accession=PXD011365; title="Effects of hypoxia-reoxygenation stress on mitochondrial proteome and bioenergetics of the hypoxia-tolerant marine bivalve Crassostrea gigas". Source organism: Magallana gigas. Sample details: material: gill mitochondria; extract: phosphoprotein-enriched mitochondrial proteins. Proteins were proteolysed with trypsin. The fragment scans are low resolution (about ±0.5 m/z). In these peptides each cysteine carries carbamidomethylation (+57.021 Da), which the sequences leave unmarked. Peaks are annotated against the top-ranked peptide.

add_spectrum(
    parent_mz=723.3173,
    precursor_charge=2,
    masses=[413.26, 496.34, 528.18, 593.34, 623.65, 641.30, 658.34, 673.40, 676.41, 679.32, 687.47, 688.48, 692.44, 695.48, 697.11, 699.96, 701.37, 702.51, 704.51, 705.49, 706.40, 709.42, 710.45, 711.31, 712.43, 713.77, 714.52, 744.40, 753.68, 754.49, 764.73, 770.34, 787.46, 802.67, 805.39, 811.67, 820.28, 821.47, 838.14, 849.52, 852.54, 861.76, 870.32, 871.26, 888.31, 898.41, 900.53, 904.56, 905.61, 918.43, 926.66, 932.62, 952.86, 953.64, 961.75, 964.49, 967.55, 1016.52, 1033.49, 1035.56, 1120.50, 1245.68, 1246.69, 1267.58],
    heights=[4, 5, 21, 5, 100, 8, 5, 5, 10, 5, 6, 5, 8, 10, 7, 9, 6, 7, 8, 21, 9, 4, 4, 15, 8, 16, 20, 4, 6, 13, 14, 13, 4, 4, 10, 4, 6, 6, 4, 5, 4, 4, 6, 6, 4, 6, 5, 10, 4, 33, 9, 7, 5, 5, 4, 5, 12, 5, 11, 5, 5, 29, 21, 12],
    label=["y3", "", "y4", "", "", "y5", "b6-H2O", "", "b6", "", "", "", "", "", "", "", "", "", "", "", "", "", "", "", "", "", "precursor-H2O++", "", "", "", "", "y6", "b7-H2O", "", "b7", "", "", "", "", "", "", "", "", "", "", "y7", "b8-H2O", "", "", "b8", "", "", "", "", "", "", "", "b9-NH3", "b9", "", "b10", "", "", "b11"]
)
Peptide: ALSEFQEIDSFC
Confidence in the match: 99%
Not ruled out: n/a
Modifications: only the fixed ones | Theoretical neutral mass: 1444.6180 Da | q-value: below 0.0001 | Measured neutral mass: 1444.620 Da | Stretches of unproven order: A1-F5